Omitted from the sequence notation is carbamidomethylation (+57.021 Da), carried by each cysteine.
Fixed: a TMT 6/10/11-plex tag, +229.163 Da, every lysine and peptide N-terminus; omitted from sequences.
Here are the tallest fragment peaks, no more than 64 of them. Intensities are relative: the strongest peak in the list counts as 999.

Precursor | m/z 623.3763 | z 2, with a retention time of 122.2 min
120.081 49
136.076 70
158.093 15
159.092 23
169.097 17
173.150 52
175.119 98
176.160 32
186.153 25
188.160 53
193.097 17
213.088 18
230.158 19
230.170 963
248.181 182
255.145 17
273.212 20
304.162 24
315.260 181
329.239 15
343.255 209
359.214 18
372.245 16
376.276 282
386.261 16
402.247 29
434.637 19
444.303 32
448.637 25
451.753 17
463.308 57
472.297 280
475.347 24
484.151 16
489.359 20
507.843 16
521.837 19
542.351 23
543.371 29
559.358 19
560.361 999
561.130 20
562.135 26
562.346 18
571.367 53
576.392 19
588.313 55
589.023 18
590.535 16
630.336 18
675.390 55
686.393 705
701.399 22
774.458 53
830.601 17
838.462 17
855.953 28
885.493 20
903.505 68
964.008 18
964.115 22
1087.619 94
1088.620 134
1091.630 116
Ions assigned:
* 213.088 = internal-DP
* 230.170 = tag ion
* 315.260 = a1
* 343.255 = b1
* 376.276 = y1
* 444.303 = a2
* 463.308 = y2
* 472.297 = b2
* 542.351 = y3-H2O
* 543.371 = a3
* 560.361 = y3
* 571.367 = b3
* 675.390 = y4
* 686.393 = b4
* 774.458 = y5
* 885.493 = y6-H2O
* 903.505 = y6
Best candidate: IEVDPSK
P(correct): 0.80
Other contenders: LEVDPSK (prob. 0.20)
Mass alone cannot separate the I and L versions.
Measured neutral mass: 1244.738 Da

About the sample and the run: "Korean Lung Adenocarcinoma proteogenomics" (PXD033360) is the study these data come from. Sample from Homo sapiens. Sample details: material: lung tissue; clinical group: never-smoker lung adenocarcinoma without EGFR or ALK alteration; extract: tryptic peptides, high-pH reversed-phase fraction, global proteome; fraction: 14. The enzyme used for digestion was trypsin. Instrument: Q Exactive; fragmentation: HCD.